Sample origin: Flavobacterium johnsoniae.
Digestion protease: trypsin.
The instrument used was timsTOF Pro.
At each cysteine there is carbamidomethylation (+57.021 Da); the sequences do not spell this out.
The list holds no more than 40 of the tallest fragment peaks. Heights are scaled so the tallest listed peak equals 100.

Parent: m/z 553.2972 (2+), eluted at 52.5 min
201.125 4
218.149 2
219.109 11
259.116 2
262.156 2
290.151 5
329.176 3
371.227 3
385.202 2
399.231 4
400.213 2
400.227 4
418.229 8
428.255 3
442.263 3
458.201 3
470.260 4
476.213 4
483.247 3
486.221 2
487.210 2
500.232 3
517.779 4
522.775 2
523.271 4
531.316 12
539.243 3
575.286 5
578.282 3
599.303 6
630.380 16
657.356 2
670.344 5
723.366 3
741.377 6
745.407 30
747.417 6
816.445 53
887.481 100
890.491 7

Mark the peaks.
y2 +AK = 218.149, y4 +AE = 418.229, y5 +I = 531.316, y6 +V = 630.380, y7 +D = 745.407, y8 +A = 816.445, y9 +A = 887.481, y10^2 +F = 517.779, b3 +AFA = 290.151, b5 +AD = 476.213, b6 +V = 575.286, y2-NH3 = 201.125, y4-H2O = 400.213, b5-H2O = 458.201, a3 = 262.156

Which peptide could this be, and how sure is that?
AFAADVIAEAK - 0.99